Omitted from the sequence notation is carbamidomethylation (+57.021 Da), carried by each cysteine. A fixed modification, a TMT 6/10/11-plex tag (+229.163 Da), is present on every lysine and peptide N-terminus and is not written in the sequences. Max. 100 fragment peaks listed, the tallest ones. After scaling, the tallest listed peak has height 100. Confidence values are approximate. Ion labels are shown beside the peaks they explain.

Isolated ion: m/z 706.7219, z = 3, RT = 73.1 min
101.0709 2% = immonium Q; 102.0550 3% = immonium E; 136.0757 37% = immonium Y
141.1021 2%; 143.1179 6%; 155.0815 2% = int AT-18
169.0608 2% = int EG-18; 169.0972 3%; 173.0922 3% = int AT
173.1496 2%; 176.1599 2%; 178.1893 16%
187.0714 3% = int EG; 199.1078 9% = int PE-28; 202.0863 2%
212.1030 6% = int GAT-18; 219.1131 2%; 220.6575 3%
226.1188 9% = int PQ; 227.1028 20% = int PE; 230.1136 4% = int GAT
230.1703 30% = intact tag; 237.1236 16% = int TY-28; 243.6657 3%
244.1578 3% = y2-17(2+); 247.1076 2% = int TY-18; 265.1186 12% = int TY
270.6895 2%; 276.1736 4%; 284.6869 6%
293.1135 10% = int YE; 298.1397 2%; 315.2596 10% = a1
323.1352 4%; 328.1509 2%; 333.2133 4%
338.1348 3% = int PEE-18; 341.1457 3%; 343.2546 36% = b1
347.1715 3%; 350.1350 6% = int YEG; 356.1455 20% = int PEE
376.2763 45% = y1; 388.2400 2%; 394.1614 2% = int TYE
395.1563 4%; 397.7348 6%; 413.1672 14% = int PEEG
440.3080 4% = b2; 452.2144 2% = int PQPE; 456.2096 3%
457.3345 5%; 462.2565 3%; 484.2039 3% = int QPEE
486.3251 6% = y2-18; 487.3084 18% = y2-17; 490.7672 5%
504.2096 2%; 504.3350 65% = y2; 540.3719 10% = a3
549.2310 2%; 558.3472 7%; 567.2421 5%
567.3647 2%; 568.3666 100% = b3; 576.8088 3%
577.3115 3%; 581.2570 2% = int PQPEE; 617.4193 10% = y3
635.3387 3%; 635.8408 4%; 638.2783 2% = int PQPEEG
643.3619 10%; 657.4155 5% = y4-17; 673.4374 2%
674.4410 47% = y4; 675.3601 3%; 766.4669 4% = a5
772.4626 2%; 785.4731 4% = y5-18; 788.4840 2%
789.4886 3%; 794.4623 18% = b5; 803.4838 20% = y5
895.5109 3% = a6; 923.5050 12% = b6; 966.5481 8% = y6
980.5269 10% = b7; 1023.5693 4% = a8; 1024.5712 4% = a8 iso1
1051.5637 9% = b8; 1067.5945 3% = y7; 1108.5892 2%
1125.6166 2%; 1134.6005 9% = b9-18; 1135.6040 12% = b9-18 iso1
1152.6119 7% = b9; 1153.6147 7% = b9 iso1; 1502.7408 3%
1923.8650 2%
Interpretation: LPQPEEGATYEGIQK
Probability: 85%
Close rivals: IPQPEEGATYEGIQK (15%)
Modifications: only the fixed ones
Matched intensity: 82%
Bonds covered: 13 of 14
Measured neutral mass: 2117.144 Da
Order taken from the database: P4-E5

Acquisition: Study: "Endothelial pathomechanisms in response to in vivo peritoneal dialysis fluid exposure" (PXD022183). The sample analysed here came from Homo sapiens. The peptides come from proteins digested with trypsin. The instrument was Q Exactive, and the fragmentation method was HCD.